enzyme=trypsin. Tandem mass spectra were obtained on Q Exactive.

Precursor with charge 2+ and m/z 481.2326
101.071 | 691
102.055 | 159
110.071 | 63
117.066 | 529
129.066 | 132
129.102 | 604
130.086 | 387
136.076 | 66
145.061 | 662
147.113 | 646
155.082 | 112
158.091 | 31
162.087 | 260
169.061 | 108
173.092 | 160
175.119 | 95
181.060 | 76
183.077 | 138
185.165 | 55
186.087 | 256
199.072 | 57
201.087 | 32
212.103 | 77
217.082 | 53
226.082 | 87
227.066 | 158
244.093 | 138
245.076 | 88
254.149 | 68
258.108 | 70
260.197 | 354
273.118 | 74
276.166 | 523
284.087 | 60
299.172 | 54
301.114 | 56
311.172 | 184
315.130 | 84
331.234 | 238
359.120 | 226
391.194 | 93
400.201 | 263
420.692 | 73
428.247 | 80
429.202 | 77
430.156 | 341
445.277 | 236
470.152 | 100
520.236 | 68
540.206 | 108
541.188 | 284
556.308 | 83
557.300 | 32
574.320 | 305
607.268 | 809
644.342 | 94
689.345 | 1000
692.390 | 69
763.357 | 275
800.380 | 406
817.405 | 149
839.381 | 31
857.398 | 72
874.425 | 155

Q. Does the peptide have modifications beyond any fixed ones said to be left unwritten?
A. No, nothing to report.

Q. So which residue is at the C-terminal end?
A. Lysine, i.e. K.

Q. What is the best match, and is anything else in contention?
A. SGQDENALK (0.99)

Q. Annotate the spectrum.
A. 101.071 (Q immonium); 102.055 (E immonium); 117.066 (a2); 129.102 (y1-H2O); 130.086 (y1-NH3); 145.061 (b2); 147.113 (y1); 158.091 (internal-GQ-CO); 186.087 (internal-GQ); 217.082 (internal-DE-CO); 227.066 (internal-DE-H2O); 244.093 (internal-QD); 245.076 (internal-DE); 260.197 (y2); 273.118 (b3); 299.172 (internal-NAL); 301.114 (internal-GQD); 315.130 (internal-ENA); 331.234 (y3); 359.120 (internal-DEN); 400.201 (y7-H2O 2+); 428.247 (y4-NH3); 429.202 (y8-NH3 2+); 430.156 (internal-GQDE); 445.277 (y4); 556.308 (y5-H2O); 574.320 (y5); 689.345 (y6); 800.380 (y7-NH3); 817.405 (y7); 857.398 (y8-NH3); 874.425 (y8)

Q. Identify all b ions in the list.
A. b2 and b3.

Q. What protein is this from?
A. Trigger factor (tig, A0A9Q3LFB9), residues 338 to 346.

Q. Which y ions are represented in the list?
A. y1, y2, y3, y4, y5, y6, y7 and y8.